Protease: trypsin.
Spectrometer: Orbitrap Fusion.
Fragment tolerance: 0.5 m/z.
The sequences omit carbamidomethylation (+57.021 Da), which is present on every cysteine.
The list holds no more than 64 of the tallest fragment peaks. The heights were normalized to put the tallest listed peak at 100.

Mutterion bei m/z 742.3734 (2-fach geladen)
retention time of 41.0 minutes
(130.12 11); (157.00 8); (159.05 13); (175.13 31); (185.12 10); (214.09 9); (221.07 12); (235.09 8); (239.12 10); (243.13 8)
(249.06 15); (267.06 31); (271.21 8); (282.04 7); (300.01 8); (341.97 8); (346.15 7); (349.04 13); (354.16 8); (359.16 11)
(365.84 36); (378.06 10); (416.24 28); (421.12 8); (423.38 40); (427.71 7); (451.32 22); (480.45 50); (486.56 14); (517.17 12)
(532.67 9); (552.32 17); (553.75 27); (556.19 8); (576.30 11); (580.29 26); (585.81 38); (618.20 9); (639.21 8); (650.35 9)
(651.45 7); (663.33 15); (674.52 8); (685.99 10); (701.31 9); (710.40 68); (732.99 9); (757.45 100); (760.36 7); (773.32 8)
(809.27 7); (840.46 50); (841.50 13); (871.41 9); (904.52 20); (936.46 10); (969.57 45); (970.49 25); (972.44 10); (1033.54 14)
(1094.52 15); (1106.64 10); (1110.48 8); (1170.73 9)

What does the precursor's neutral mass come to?
1482.732 Da, i.e. (m/z − 1.00728) × 2.

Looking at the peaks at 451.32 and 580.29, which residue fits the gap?
The spacing comes out at 128.97. That corresponds to glutamate (E), residue mass 129.04.

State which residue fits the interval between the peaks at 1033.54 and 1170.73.
A gap of 137.19 fits histidine (H), residue mass 137.06.

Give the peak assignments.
[(175.13, "y1 +R"), (359.16, "y3 +AL"), (757.45, "y7"), (904.52, "y8 +M(ox)"), (1033.54, "y9 +E"), (1170.73, "y10 +H"), (585.81, "y10 2+"), (650.35, "y11 2+ +E"), (685.99, "y12 2+ +A"), (185.12, "b2 +LA"), (451.32, "b4 +EH"), (580.29, "b5 +E"), (271.21, "y2-NH3"), (552.32, "a5")]

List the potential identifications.
LAEHEM(ox)PGLMALR (prob. 0.98)